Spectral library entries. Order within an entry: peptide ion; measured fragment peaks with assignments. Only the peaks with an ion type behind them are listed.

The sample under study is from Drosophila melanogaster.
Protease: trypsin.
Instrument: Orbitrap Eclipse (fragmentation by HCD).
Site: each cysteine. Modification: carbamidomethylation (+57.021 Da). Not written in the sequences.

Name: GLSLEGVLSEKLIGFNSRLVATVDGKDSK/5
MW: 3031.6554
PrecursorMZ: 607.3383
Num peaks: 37
171.113 302 b2
173.128 999 int LS-28
187.071 87 int EG
201.123 350 int LS
215.139 102 int LE-28
234.145 477 y2
240.134 280 b3-18
243.134 84 int LE
258.145 267 b3
267.648 97 y5^2+
286.140 94 int EGV
349.171 96 y3
353.218 114 b4-18
371.229 62 b4
387.187 72 int SLEG
416.177 58 int DGKD
458.261 129 int LSEK
534.288 256 y5
634.355 106 b18^3+
649.314 433 y6
683.387 78 y19^3+
745.401 69 y14^2+
748.383 88 y7
755.411 158 y21^3+
793.106 332 y22^3+
818.935 88 y15^2+
838.939 79 y16-17^2+
845.135 464 y24^3+
847.445 586 y16^2+
849.430 73 y8
856.476 78 b9
888.149 579 y25^3+
903.987 270 y17^2+
920.465 84 y9
960.529 190 y18^2+
1024.576 67 y19^2+
1132.614 115 y11
Match probability: 99%

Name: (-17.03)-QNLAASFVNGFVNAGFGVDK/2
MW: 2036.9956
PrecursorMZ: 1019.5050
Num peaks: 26
212.102 74 int AAS-18
230.113 69 int AAS
235.107 92 int SF
244.128 73 y2-18
262.140 125 y2
311.171 279 a3
319.142 67 int NGF
339.166 654 b3
382.208 96 a4
410.203 999 b4
418.230 187 y4
481.240 368 b5
550.262 249 b6-18
565.296 153 y5
622.318 307 y6
693.352 206 y7
697.327 147 b7-18
807.397 341 y8
906.464 258 y9
1053.537 101 y10
1110.555 239 y11
1224.600 402 y12
1323.662 250 y13
1470.733 233 y14
1557.762 129 y15
1628.808 80 y16
Match probability: 99%

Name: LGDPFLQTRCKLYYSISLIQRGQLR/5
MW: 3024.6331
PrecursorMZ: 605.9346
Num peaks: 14
171.113 394 b2
175.119 442 y1
286.140 287 b3
535.826 268 y9^2+
592.366 185 y10^2+
635.883 717 y11^2+
717.413 873 y12^2+
795.106 545 y19^3+
798.946 858 y13^2+
832.799 755 y20^3+
855.489 413 y14^2+
881.822 525 y21^3+
882.156 999 y21^3+ isotope
914.170 391 y22^3+
Match probability: 99%

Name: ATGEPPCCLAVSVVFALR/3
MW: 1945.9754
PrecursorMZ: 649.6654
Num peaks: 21
159.113 104 int VS-28
173.092 88 b2
175.119 171 y1
187.071 95 int GE
187.108 88 int VS
212.103 192 b3-18
331.162 90 a4
359.156 243 b4
359.241 130 y3
506.309 509 y4
605.377 796 y5
628.258 107 int PPCCL
699.294 220 int PPCCLA
704.445 334 y6
791.477 999 y7
794.920 461 y14^2+
873.321 241 b8
890.544 483 y8
961.582 293 y9
986.406 168 b9
1057.442 310 b10
Match probability: 99%

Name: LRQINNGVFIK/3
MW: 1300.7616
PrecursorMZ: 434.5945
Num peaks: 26
120.081 999 immonium F
129.102 860 y1-18
130.086 384 y1-17
147.113 730 y1
253.166 413 b2-17
260.197 413 y2
270.193 393 b2
271.139 297 int NGV
304.166 199 int GVF
370.256 309 a3
381.224 111 b3-17
390.212 99 b7-17^2+
398.251 769 b3
407.265 749 y3
418.209 84 int NGVF
483.340 377 a4
506.334 126 y4
511.335 437 b4
512.293 107 int RQIN
563.355 313 y5
625.377 431 b5
660.371 82 y6-17
677.397 221 y6
774.413 87 y7-17
779.414 110 b7-17
796.442 125 b7
Match probability: 99%